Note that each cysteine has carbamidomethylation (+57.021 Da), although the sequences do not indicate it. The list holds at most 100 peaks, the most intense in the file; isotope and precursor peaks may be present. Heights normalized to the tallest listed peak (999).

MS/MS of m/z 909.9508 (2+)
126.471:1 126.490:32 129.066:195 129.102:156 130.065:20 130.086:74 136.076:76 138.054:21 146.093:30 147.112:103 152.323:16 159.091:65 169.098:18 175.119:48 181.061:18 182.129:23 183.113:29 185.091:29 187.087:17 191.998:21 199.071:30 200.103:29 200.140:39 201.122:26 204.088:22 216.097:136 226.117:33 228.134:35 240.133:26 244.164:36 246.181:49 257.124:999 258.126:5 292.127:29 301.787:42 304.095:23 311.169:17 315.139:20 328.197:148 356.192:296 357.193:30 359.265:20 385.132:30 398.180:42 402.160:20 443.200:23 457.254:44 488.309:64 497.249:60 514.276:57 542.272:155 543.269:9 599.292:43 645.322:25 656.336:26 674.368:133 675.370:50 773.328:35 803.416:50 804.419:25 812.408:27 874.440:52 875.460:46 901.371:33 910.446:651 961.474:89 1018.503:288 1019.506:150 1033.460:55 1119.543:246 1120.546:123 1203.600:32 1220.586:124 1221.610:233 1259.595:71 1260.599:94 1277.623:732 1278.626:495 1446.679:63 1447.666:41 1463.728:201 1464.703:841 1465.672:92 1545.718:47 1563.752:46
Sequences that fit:
- GAQVWGTTGSAEGEELVK: 0.99
Chemical formula: C78H123N21O29; Matched intensity: 63%; Bond coverage: 15 of 17; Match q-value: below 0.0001; Protein match: Enoyl reductase (ER) domain-containing protein (SMACR_04535, A0A8S8ZQZ8); Neutral mass: 1817.887 Da
Fragment matches:
b2: 129.066
y1-H2O: 129.102
y1-NH3: 130.086
y1: 147.112
imm. W: 159.091
int. AQ: 200.103
int. QV-CO: 200.140
int. GSA: 216.097
int. QV: 228.134
y2: 246.181
b3: 257.124
b3+i: 258.126
a4: 328.197
b4: 356.192
b4+i: 357.193
y3: 359.265
y4: 488.309
a5: 514.276
b5: 542.272
b6: 599.292
y6: 674.368
y6+i: 675.370
y7: 803.416
y7+i: 804.419
y8: 874.440
y9: 961.474
y10: 1018.503
y10+i: 1019.506
y11: 1119.543
y11+i: 1120.546
y12: 1220.586
y13-H2O: 1259.595
y13-NH3: 1260.599
y13: 1277.623
y13+i: 1278.626
y14-NH3: 1446.679
y15-NH3: 1545.718

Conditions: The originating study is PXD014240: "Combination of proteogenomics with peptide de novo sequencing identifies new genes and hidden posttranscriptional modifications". This sample is of Sordaria macrospora origin. Conditions of this sample: strain: R19027 (wild type); genotype: wild type; genome: PRJNA391581; material: mycelium; time: 7 days; medium: BMM liquid medium; method: trypsin digestion, pH 8. Peptides were produced with trypsin as the protease.